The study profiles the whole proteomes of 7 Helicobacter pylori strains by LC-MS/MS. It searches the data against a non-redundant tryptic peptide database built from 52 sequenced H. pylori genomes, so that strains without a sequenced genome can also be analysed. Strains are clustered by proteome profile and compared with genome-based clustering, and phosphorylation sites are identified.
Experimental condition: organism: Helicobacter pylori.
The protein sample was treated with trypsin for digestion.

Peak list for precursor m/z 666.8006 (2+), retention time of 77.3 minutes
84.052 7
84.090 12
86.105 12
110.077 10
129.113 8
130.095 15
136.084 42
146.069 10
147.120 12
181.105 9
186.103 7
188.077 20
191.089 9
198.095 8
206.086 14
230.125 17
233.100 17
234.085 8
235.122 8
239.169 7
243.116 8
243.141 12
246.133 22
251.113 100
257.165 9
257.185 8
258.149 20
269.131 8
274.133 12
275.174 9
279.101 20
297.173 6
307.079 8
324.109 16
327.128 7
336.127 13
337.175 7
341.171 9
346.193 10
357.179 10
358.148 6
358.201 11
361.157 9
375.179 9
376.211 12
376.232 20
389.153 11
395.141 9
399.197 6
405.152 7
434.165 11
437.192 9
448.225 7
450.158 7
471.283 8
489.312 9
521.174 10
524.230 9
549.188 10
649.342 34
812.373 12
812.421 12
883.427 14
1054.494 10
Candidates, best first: {"DYGNAYC(cam)ITQK": "90%"}
Monoisotopic mass: 1331.5816 Da | Precursor mass error: +3.8 ppm | Intensity explained: 17% | Bonds covered: 6 of 10 | Source protein: Aspartate carbamoyltransferase catalytic subunit (pyrB, Q9ZM81) | Organism: Helicobacter pylori | Measured neutral mass: 1331.587 Da | Order not fixed by the main ion series: D1-Y2, A5-Y6, I8-T9, Q10-K11
Peaks accounted for: 257.17 = y2-H2O, 258.15 = y2-NH3, 275.17 = y2, 279.10 = b2, 336.13 = b3, 450.16 = b4, 489.31 = y4, 649.34 = y5, 883.43 = y7, 1054.49 = y9